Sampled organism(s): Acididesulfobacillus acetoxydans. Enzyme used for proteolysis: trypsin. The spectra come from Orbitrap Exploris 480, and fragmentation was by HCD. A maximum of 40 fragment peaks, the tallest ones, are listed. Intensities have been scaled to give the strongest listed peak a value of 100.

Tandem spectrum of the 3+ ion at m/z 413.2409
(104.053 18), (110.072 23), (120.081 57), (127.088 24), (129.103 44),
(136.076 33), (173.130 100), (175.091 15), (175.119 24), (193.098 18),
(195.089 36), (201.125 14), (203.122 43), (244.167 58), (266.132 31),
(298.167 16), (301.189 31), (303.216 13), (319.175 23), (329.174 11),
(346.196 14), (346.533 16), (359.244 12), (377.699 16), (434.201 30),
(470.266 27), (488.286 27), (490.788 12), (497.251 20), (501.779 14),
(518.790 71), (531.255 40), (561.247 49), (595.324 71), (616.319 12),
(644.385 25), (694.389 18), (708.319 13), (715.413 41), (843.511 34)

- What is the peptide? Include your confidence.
  * SLGHKAGVEALR (prob. 99%)

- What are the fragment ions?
  173.130 → a2
715.413 → y7
843.511 → y8
488.286 → y4
644.385 → y6
175.119 → y1
110.072 → H immonium
346.533 → y10^3+
201.125 → b2
490.788 → y9^2+
359.244 → y3
Likely co-fragmented peptide: M[Oxidation]RAGEFPDGSR [z=3] - y3 319.175, y4 434.201, y5 531.255, b5 561.247, b6 708.319